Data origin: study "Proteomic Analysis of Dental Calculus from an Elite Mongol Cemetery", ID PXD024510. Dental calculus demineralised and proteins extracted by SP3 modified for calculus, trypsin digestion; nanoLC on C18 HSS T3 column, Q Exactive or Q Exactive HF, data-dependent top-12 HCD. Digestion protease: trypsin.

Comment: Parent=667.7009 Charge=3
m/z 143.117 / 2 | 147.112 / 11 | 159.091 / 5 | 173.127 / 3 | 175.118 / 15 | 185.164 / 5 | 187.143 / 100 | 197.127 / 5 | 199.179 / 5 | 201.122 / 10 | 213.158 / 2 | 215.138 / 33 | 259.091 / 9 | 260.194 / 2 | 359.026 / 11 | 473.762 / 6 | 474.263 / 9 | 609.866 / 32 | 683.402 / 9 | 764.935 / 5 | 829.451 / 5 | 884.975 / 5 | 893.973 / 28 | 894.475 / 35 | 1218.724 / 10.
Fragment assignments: y1 147.112; y3^2 187.143; b2-18 197.127; b2 215.138; internal EE 259.091; y2 260.194; y10^2 609.866; y11^2 683.402; y12^2 764.935; y13^2 829.451; y14-18^2 884.975; y14^2 893.973; y14^2 isotope 894.475; y10 1218.724
Suggested sequence: TLEEYFPNKLHQQLIK
Estimated probability: 99%
PTMs: none | Chemical formula: C93H145N23O26 | Mass error: +3.9 ppm | Bond coverage: 8 of 15 | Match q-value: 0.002 | Precursor neutral mass: 2000.081 Da